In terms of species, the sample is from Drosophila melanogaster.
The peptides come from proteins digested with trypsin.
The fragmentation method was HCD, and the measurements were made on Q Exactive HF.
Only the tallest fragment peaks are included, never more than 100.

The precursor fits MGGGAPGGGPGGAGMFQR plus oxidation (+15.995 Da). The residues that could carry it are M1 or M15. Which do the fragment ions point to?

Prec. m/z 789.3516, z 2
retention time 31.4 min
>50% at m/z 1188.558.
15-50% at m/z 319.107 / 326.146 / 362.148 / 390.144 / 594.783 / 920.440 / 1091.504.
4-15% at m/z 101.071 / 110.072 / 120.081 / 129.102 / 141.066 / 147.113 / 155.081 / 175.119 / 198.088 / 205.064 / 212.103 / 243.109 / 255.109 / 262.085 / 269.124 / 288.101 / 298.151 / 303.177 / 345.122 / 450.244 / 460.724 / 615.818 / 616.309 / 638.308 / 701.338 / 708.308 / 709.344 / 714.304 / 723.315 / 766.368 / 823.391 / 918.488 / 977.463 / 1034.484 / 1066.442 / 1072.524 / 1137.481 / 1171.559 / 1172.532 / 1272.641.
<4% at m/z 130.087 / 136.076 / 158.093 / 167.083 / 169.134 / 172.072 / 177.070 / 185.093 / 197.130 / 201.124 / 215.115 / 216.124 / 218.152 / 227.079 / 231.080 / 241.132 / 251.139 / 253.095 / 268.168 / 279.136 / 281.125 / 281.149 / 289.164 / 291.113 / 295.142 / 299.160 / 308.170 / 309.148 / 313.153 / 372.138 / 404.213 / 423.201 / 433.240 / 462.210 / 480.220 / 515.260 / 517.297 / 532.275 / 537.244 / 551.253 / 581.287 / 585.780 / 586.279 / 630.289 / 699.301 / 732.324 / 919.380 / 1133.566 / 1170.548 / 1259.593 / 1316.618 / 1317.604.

M(+15.99)GGGAPGGGPGGAGMFQR, modified at M1. Compatible with b4 at 319.107, y13++ at 594.783 and y13 at 1188.558: M1. Not compatible: M15.

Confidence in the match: 0.99
Fragment matches:
m/z 1188.558: y13
m/z 326.146: b5-CH4SO
m/z 594.783: y13++
m/z 319.107: b4
m/z 920.440: y9
m/z 362.148: a5
m/z 1091.504: y12
m/z 390.144: b5
m/z 205.064: b2
m/z 175.119: y1
m/z 638.308: y5
m/z 977.463: y10
m/z 1034.484: y11
m/z 269.124: internal-PGGG
m/z 212.103: internal-PGG
m/z 766.368: y7
m/z 243.109: internal-GGGA
m/z 155.081: internal-PG
m/z 262.085: b3
m/z 255.109: b4-CH4SO
m/z 460.724: y9++
m/z 120.081: Imm-F
m/z 450.244: y3
m/z 823.391: y8
m/z 709.344: y6
m/z 303.177: y2
m/z 198.088: b3-CH4SO
m/z 141.066: b2-CH4SO
m/z 101.071: Imm-Q
m/z 1259.593: y14
m/z 480.220: b7-CH4SO
m/z 423.201: b6-CH4SO
m/z 1316.618: y15
m/z 172.072: internal-GGG
m/z 291.113: a4
m/z 158.093: y1-NH3
m/z 581.287: y4
m/z 177.070: a2
m/z 537.244: b8-CH4SO